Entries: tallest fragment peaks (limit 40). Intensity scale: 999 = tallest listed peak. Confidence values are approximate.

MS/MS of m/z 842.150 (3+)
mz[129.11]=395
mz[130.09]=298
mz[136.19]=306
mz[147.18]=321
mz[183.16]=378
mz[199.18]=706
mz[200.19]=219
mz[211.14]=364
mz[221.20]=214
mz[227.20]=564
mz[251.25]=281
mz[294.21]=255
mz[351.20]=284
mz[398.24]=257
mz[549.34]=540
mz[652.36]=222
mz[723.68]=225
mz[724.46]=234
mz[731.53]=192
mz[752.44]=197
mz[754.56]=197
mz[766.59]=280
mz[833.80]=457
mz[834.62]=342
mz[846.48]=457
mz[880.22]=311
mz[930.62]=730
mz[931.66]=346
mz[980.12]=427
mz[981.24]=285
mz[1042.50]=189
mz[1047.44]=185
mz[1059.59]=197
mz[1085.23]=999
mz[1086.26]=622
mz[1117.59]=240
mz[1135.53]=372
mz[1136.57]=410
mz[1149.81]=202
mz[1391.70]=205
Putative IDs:
  LLEPLVTQVTTLVNTSNKGPSGKK: probable
Modifications: none; Chemical formula: C111H194N30O36; Intensity explained: 44%; Cleavages seen: 8 of 23; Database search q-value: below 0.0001; From protein: Catenin alpha-2 (Ctnna2, Q61301); Position in protein: 27-50; Taxon: Mus musculus; Measured neutral mass: 2523.428 Da
Fragment assignments:
mz[129.11]=395 (y1-H2O)
mz[130.09]=298 (?)
mz[136.19]=306 (?)
mz[147.18]=321 (y1)
mz[183.16]=378 (?)
mz[199.18]=706 (a2)
mz[200.19]=219 (?)
mz[211.14]=364 (?)
mz[221.20]=214 (?)
mz[227.20]=564 (b2)
mz[251.25]=281 (?)
mz[294.21]=255 (?)
mz[351.20]=284 (y7 2+)
mz[398.24]=257 (?)
mz[549.34]=540 (?)
mz[652.36]=222 (?)
mz[723.68]=225 (?)
mz[724.46]=234 (?)
mz[731.53]=192 (?)
mz[752.44]=197 (b14-H2O 2+)
mz[754.56]=197 (?)
mz[766.59]=280 (b7 or y15 2+)
mz[833.80]=457 (?)
mz[834.62]=342 (?)
mz[846.48]=457 (b16-H2O 2+)
mz[880.22]=311 (y17 2+)
mz[930.62]=730 (y18 2+)
mz[931.66]=346 (?)
mz[980.12]=427 (y19 2+)
mz[981.24]=285 (?)
mz[1042.50]=189 (?)
mz[1047.44]=185 (?)
mz[1059.59]=197 (?)
mz[1085.23]=999 (y21 2+)
mz[1086.26]=622 (?)
mz[1117.59]=240 (y11)
mz[1135.53]=372 (?)
mz[1136.57]=410 (?)
mz[1149.81]=202 (y22 2+)
mz[1391.70]=205 (?)

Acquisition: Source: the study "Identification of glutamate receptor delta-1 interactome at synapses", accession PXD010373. Origin (species): Mus musculus. Experimental condition: strain: Swiss; material: brain synaptic membrane fraction; time: postnatal day 15; extract: immunoprecipitation, on-bead tryptic digest. The protease here was trypsin. Fragmentation: HCD; instrument: Orbitrap Fusion Lumos. Fragment masses are of low resolution, good to about 0.5 m/z.